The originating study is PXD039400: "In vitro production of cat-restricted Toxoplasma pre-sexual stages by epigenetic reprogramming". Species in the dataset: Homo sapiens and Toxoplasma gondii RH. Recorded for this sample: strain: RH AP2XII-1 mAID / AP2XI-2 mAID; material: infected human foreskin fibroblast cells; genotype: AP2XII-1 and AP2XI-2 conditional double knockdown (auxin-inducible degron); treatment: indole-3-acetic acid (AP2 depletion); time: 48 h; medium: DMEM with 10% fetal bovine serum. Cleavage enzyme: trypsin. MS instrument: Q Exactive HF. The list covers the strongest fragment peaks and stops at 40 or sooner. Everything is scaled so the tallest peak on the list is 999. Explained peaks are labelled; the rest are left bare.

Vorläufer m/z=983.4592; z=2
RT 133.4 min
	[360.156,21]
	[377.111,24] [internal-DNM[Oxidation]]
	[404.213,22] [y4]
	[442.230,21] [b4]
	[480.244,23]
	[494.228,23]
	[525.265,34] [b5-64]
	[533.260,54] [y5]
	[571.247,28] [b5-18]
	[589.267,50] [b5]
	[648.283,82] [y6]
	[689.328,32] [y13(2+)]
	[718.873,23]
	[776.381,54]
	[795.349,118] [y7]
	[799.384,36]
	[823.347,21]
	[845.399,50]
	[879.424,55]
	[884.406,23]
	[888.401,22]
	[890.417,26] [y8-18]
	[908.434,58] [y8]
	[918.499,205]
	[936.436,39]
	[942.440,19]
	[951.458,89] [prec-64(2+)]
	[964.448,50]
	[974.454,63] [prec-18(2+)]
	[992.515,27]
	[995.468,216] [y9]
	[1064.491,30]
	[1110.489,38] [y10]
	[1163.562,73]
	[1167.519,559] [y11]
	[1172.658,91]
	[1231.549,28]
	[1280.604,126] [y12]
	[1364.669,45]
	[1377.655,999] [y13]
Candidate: VLDNM[Oxidation]PIGDSLFDEEGAK
Confidence: 0.99
Monoisotopic mass: 1964.9037 Da | Share of listed intensity explained: 73% | Protein: Phosphoglycerate kinase (BN1205_009660, B9QI15) | Residues: 248-265 | Stretches of unproven order: V1-N4, E15-K18